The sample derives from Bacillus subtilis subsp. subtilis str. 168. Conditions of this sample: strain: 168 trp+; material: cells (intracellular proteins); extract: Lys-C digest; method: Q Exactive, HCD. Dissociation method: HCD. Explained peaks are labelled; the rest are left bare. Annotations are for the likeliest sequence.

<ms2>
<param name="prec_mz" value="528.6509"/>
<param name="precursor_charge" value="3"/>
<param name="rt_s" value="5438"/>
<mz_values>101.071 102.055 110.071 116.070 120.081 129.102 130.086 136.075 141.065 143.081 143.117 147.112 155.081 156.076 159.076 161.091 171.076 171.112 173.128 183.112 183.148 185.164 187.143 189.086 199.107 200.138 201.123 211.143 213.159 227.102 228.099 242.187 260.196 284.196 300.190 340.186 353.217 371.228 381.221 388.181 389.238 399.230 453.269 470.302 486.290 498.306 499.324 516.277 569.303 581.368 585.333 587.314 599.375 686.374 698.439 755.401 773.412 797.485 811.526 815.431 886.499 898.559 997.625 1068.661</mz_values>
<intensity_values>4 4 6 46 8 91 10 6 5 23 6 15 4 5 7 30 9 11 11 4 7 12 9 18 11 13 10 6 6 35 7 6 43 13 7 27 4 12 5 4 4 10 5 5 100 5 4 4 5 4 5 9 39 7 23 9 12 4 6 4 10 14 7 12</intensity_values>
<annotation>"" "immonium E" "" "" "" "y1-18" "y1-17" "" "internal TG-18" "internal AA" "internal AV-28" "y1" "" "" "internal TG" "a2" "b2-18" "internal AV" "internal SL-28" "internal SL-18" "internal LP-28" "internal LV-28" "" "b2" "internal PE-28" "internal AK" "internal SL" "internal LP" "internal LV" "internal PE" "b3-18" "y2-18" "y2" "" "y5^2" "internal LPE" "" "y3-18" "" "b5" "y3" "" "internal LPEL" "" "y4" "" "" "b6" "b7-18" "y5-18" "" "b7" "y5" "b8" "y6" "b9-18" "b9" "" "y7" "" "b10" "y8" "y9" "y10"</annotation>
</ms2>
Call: STGAAKAVSLVLPELK
Probability correct: 99%
Could also be: none
Mods: none
Molecular formula: C71H126N18O22
Calculated monoisotopic mass: 1582.9294 Da
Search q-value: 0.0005
From protein: Glyceraldehyde-3-phosphate dehydrogenase 1 (gapA, P09124)
Protein positions: 209-224
Species: Bacillus subtilis
Precursor neutral mass: 1582.931 Da
Termini: one end was not made by the enzyme
Order not fixed by the main ion series: S1-T2, G3-A5